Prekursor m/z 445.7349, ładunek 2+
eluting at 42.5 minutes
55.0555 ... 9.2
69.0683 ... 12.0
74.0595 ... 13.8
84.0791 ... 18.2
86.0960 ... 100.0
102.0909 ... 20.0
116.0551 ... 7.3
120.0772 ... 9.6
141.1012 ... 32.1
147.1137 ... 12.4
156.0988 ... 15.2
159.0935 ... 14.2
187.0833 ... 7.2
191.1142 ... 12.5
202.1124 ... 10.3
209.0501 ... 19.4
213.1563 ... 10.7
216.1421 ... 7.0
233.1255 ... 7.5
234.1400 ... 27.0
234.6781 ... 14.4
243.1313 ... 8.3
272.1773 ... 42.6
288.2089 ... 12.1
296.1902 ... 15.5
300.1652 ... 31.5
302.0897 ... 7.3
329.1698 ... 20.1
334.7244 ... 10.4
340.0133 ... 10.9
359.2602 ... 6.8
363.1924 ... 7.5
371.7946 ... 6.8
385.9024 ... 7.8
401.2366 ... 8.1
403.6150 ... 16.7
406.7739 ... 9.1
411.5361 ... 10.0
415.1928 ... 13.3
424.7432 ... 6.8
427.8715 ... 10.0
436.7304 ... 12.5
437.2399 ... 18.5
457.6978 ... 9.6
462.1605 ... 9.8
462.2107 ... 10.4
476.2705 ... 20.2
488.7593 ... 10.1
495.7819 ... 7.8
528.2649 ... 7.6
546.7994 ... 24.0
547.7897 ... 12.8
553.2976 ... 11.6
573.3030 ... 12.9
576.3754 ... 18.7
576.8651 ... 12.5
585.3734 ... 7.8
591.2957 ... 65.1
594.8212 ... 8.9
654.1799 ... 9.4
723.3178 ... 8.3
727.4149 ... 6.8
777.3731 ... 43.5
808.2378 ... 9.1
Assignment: IWDLESK, 95%
Modifications: none; Chemical formula: C41H63N9O13; Share of listed intensity explained: 38%; Precursor neutral mass: 889.455 Da; Order not shown by the fragments: E5-S6
Annotation:
84.0791 → immonium K-NH3
86.0960 → immonium L/I
147.1137 → y1
159.0935 → immonium W
272.1773 → a2
300.1652 → b2
363.1924 → y3
415.1928 → b3
436.7304 → precursor-H2O(2+)
476.2705 → y4
591.2957 → y5
777.3731 → y6

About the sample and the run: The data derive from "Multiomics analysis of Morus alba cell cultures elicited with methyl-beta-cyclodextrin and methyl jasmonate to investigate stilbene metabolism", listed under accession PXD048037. The sample was prepared from Morus alba. The digestion used trypsin. Instrument: 6550 iFunnel Q-TOF LC/MS (fragmentation by CID).